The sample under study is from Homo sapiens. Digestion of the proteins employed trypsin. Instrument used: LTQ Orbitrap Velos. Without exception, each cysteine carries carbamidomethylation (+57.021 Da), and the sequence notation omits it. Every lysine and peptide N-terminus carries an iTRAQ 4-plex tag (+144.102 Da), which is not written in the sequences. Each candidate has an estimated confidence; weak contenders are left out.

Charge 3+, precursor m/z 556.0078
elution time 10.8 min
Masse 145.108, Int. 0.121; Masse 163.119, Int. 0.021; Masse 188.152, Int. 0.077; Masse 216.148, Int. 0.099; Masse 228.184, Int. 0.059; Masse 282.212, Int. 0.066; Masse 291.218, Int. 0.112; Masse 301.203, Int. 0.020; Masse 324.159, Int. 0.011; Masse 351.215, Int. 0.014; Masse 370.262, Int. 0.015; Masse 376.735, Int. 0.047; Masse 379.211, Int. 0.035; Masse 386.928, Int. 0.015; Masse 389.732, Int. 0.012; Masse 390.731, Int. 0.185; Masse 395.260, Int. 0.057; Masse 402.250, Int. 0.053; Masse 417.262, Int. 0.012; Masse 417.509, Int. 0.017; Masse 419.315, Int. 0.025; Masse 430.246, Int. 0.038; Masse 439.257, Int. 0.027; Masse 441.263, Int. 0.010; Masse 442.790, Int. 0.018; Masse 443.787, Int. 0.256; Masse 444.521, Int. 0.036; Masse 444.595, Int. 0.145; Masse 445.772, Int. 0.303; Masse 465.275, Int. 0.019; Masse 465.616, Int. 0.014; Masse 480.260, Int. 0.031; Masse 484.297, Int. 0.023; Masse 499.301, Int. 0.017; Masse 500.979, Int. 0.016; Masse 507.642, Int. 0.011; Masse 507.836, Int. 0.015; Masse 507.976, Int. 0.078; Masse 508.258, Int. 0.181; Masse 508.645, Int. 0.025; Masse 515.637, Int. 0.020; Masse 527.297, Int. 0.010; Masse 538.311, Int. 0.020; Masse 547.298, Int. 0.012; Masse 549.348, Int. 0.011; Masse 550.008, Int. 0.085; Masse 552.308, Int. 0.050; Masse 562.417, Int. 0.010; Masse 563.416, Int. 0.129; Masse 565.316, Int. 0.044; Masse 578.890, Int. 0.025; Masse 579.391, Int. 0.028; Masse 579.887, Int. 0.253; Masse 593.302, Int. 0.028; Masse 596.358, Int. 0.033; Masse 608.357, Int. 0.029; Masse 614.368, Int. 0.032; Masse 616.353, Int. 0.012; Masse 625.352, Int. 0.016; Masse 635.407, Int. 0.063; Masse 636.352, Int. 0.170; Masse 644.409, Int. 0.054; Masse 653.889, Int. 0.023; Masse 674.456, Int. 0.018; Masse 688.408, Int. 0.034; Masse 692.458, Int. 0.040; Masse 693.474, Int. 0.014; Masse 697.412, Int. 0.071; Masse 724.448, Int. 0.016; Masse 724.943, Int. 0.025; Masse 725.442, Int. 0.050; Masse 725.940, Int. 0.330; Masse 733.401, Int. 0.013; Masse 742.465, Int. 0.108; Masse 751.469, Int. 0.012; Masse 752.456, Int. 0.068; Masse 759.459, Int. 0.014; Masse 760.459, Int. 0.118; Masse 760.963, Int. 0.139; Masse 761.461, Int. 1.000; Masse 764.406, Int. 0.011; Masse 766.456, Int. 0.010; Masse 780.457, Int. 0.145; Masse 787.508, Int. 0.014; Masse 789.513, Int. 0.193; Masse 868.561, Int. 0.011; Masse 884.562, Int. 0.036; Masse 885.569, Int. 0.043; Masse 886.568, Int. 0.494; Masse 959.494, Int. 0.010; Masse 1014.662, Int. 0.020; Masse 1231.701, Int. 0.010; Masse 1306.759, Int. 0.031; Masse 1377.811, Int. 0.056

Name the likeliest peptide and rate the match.
- AYEKPPEKK (99%)

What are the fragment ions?
188.152 (a1); 216.148 (b1); 282.212 (y2(2+)); 291.218 (y1); 324.159 (int PPE); 351.215 (a2); 370.262 (int KP); 379.211 (b2); 386.928 (y6(3+)); 390.731 (b4(2+)); 395.260 (y4(2+)); 402.250 (int EK); 439.257 (b5(2+)); 443.787 (y5(2+)); 480.260 (a3); 484.297 (y8(3+)); 499.301 (int EKP); 508.258 (b3); 550.008 (precursor-H2O(3+)); 552.308 (b7(2+)); 563.416 (y2); 565.316 (int YEK); 579.887 (y6(2+)); 596.358 (int EKPP); 635.407 (y7-H2O(2+)); 644.409 (y7(2+)); 674.456 (y3-H2O); 688.408 (b8(2+)); 692.458 (y3); 725.940 (y8(2+)); 752.456 (a4); 780.457 (b4); 789.513 (y4); 868.561 (y5-H2O); 886.568 (y5)